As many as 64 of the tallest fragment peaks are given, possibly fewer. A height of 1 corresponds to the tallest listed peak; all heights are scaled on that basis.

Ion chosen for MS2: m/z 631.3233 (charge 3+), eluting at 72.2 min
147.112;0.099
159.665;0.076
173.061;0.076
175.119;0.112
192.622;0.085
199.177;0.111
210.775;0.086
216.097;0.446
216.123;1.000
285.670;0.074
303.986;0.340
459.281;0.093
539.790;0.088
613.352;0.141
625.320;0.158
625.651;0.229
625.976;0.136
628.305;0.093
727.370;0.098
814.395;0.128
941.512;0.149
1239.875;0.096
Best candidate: QLDRDVLTHFVEYEK
Confidence: probable
Next best: none
Molecular formula: C85H130N22O27
Monoisotopic mass: 1890.9476 Da
Mass error: +0.3 ppm
Backbone bonds with an ion: 5 of 14
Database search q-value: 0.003
Order not shown by the fragments: Q1-D5, L7-T8, F10-E14
Assigned peaks:
ion	m/z
y1	147.112
y6	814.395
b5	628.305
b6	727.370
b8	941.512
b9(2+)	539.790
precursor-H2O(3+)	625.320
precursor-NH3(3+)	625.651

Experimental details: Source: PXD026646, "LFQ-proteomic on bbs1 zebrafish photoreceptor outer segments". The origin of the sample is Danio rerio. Sample details: material: photoreceptor outer segments (retina); genotype: wild type sibling; time: adult, 5 months; extract: sucrose gradient enriched outer segments. enzyme=trypsin. Fragmentation: HCD; instrument: Q Exactive HF.